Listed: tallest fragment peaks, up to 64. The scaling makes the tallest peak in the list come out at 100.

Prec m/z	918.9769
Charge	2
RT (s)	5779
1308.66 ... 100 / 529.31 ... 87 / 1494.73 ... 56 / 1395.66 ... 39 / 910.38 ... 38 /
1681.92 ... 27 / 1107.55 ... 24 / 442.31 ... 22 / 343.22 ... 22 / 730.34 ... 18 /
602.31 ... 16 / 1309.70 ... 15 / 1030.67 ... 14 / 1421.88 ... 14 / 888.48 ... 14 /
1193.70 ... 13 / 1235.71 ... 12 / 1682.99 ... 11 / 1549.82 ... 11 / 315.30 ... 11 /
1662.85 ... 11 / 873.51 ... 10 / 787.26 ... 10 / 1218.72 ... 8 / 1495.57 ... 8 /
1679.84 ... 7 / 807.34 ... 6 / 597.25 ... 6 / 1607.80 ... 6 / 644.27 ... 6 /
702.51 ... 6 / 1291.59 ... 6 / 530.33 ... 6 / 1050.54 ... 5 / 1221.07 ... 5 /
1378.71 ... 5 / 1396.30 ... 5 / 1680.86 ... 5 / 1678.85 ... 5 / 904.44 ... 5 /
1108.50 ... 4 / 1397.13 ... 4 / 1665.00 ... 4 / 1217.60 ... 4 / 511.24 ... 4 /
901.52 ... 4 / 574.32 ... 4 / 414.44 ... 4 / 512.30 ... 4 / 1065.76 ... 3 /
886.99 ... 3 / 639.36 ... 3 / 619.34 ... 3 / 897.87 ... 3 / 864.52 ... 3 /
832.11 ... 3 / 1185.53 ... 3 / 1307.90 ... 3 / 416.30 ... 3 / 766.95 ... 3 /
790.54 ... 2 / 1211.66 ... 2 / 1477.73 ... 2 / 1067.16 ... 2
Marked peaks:
m/z 416.30: y3
m/z 529.31: y4
m/z 644.27: y5
m/z 807.34: y6
m/z 1050.54: y8
m/z 1107.55: y9
m/z 1235.71: y10
m/z 1395.66: y11
m/z 1494.73: y12
m/z 343.22: b1
m/z 442.31: b2
m/z 602.31: b3
m/z 730.34: b4
m/z 787.26: b5
m/z 1030.67: b7
m/z 1193.70: b8
m/z 1308.66: b9
m/z 1421.88: b10
m/z 1549.82: b11
m/z 1662.85: b12
m/z 511.24: y4-H2O
m/z 790.54: y6-NH3
m/z 904.44: y7-NH3
m/z 1217.60: y10-H2O
m/z 1218.72: y10-NH3
m/z 1378.71: y11-NH3
m/z 1477.73: y12-NH3
m/z 1291.59: b9-NH3
m/z 315.30: a1
m/z 414.44: a2
m/z 574.32: a3
m/z 702.51: a4
m/z 888.48: a6
m/z 910.38: p-H2O 2+
m/z 530.33: y4 13C
m/z 1108.50: y9 13C
m/z 1309.70: b9 13C
m/z 1495.57: y12 13C
Peptide candidates: {"(tmt)-IVC(cam)QGENYDLQLR": 0.99}
Elemental formula: C76[13C]4H130N21[15N]O25S
Monoisotopic mass: 1835.9403 Da
Error: -0.6 ppm
Protein's organism: Paratrimastix pyriformis
Order not shown by the fragments: E6-N7

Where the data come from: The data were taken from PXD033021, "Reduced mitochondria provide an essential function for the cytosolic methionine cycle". Sample source (organism): Paratrimastix pyriformis. Recorded for this sample: material: cells; tmt channels: differential centrifugation subcellular fractions (LOPIT). The sample was digested using trypsin. These are CID spectra acquired on Orbitrap Fusion. Fragment tolerance: 0.5 m/z.